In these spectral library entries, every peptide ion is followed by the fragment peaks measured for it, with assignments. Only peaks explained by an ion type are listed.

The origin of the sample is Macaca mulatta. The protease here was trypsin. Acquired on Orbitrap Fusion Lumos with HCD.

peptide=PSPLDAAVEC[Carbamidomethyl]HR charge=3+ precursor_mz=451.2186
157.097=75.00 [a(2)+]
167.081=6.13 [b(2)-H2O+]
175.119=27.32 [y(1)+]
183.149=48.95 [int. PL-CO]
185.092=41.65 [b(2)+]
187.072=4.07 [int. DA]
201.124=5.27 [int. LD-CO]
211.145=17.64 [int. PL]
229.119=7.00 [int. LD]
236.607=3.97 [y(3)++]
258.109=8.53 [int. DAA]
264.135=3.68 [b(3)-H2O+]
280.167=3.99 [int. SPL-H2O]
292.125=8.92 [y(4)-H2O++]
298.177=3.72 [int. SPL]
300.157=4.81 [int. LDA]
301.130=3.80 [y(4)++]
312.179=13.83 [y(2)+]
326.172=46.22 [int. PLD]
350.665=11.08 [y(5)++]
386.184=7.90 [y(6)++]
389.858=17.53 [y(10)+++]
395.229=7.65 [b(4)+]
397.210=16.91 [int. PLDA]
413.204=11.11 [int. SPLD]
421.702=6.55 [y(7)++]
455.185=3.96 [y(3)-NH3+]
468.246=20.37 [int. PLDAA]
472.210=47.17 [y(3)+]
479.214=12.96 [y(8)++]
492.246=4.93 [b(5)-H2O+]
510.255=24.98 [b(5)+]
535.757=10.60 [y(9)++]
563.283=8.23 [b(6)-H2O+]
567.314=3.55 [int. PLDAAV]
575.275=3.59 [y(10)-H2O++]
581.294=18.63 [b(6)+]
583.242=8.94 [y(4)-H2O+]
584.281=22.17 [y(10)++]
601.253=100.00 [y(4)+]
627.802=7.11 [y(11)++]
634.322=5.46 [b(7)-H2O+]
652.331=16.66 [b(7)+]
700.320=71.68 [y(5)+]
771.358=46.75 [y(6)+]
842.394=33.06 [y(7)+]
940.403=3.83 [y(8)-NH3+]
957.420=76.86 [y(8)+]
1070.502=23.21 [y(9)+]
Certainty: high

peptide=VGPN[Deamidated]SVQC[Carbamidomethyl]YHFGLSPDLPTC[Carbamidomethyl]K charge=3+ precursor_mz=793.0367
157.097=11.18 [b(2)+]
185.092=11.08 [int. SP]
213.088=37.76 [int. PN[Deamidated]]
228.135=29.56 [int. VQ]
270.109=23.16 [int. GPN[Deamidated]]
300.121=20.14 [int. PN[Deamidated]S]
307.145=37.13 [y(2)+]
369.178=10.29 [b(4)+]
408.193=9.30 [y(3)+]
415.710=11.00 [y(7)++]
438.203=14.30 [b(5)-H2O+]
487.237=13.38 [y(4)-H2O+]
505.247=100.00 [y(4)+]
618.332=74.48 [y(5)+]
686.342=9.01 [y(12)++]
741.014=50.17 [y(19)+++]
830.413=60.42 [y(7)+]
847.898=14.16 [y(14)++]
902.918=14.90 [y(15)-H2O++]
903.411=36.50 [y(15)-NH3++]
911.926=19.55 [y(15)++]
917.448=46.88 [y(8)+]
961.462=21.48 [y(16)++]
1004.971=37.22 [y(17)++]
1005.472=52.69 [y(17)++ 13C]
1030.525=17.68 [y(9)+]
1062.489=42.40 [y(18)++]
1087.554=47.27 [y(10)+]
1111.010=11.21 [y(19)++]
1139.527=10.99 [y(20)++]
1140.032=24.46 [y(20)++ 13C]
1234.626=41.54 [y(11)+]
1371.684=14.74 [y(12)+]
Certainty: high